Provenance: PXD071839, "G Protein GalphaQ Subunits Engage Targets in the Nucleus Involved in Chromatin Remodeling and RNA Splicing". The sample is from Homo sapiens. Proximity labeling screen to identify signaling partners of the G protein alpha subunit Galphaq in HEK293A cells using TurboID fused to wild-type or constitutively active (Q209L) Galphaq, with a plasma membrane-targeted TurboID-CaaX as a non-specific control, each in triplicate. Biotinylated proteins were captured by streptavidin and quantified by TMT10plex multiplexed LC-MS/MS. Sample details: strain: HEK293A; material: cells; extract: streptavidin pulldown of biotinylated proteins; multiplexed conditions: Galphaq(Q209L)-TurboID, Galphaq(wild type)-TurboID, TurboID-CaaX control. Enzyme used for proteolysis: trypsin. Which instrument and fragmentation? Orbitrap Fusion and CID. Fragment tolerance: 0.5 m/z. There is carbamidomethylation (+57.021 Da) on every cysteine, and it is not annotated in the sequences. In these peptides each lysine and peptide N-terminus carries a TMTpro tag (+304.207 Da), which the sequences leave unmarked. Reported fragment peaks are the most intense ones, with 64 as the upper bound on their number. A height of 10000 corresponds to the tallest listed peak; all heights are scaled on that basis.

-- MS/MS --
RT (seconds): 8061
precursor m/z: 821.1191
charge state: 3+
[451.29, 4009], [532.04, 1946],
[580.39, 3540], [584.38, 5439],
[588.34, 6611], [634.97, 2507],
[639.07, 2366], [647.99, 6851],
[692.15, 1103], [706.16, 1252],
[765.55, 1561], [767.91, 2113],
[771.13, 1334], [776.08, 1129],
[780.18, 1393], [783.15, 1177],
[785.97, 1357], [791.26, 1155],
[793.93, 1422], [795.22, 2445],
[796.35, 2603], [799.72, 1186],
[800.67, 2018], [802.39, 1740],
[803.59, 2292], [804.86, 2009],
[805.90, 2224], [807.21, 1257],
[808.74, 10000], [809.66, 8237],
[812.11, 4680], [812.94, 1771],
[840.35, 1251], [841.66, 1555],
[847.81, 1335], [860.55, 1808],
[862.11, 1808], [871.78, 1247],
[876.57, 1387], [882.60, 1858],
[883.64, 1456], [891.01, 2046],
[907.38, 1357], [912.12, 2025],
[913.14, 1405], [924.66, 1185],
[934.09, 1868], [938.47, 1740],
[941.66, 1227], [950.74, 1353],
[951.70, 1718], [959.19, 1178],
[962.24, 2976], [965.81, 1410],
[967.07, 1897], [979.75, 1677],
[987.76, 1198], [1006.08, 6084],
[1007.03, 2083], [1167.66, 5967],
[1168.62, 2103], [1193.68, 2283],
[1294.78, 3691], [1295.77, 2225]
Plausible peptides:
1. VLM(+15.99)FPATLTPSTSSQEK (confidence 90%)
Formula: C97[13C]14H183N21[15N]4O34S
Theoretical neutral mass: 2460.3431 Da
Intensity explained: 35%
Protein match: Aftiphilin (AFTPH, Q6ULP2)
Location: 917-933
Observed mass: 2460.335 Da
Peak labels: 451.29 is y1, 580.39 is y2, 882.60 is y5, 1167.66 is y8, 584.38 is y8 2+, 634.97 is y9 2+, 1193.68 is b8, 1294.78 is b9, 647.99 is b9 2+, 941.66 is b15 2+, 1006.08 is b16 2+, 588.34 is b8-H2O 2+, 1168.62 is y8 isotope, 1295.77 is b9 isotope